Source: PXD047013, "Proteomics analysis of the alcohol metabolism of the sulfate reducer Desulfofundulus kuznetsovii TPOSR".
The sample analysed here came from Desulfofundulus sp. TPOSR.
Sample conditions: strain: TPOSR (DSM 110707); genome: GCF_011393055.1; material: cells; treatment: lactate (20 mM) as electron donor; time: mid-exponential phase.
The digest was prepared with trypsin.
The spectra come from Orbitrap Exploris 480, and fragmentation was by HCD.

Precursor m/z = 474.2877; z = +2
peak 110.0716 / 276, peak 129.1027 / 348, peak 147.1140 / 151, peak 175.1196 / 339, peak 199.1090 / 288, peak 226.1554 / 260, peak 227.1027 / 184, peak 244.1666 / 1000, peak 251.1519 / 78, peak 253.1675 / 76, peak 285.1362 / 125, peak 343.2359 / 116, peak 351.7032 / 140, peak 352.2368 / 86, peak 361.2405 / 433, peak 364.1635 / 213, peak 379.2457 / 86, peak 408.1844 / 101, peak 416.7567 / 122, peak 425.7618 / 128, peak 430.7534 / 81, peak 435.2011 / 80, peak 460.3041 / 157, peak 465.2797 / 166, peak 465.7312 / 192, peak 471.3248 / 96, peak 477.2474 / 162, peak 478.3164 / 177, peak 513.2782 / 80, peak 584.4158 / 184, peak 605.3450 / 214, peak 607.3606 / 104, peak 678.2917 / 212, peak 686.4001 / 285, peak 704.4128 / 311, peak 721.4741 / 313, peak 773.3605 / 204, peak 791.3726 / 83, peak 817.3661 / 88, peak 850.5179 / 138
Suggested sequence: PEHLKVPK
Assignment confidence: 99%
Other candidates: nothing close
Modifications: none | Mass error: +0.9 ppm | Share of listed intensity explained: 72% | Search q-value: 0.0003 | Protein match: Translation initiation factor IF-2 (infB, A0A1M6B4N7) | Residues whose order the peaks leave open: none
Fragment ions:
m/z 110.07: immonium H
m/z 129.10: y(1)-18
m/z 147.11: y(1)
m/z 199.11: a(2)
m/z 226.16: y(2)-18
m/z 227.10: b(2)
m/z 244.17: y(2)
m/z 251.15: HL internal
m/z 343.24: y(3)
m/z 361.24: y(6)^2
m/z 364.16: b(3)
m/z 379.25: HLK internal
m/z 416.76: y(7)-18^2
m/z 425.76: y(7)^2
m/z 465.28: precursor-18^2
m/z 477.25: b(4)
m/z 478.32: HLKV internal
m/z 584.42: y(5)
m/z 605.35: b(5)
m/z 686.40: b(6)-18
m/z 704.41: b(6)
m/z 721.47: y(6)
m/z 850.52: y(7)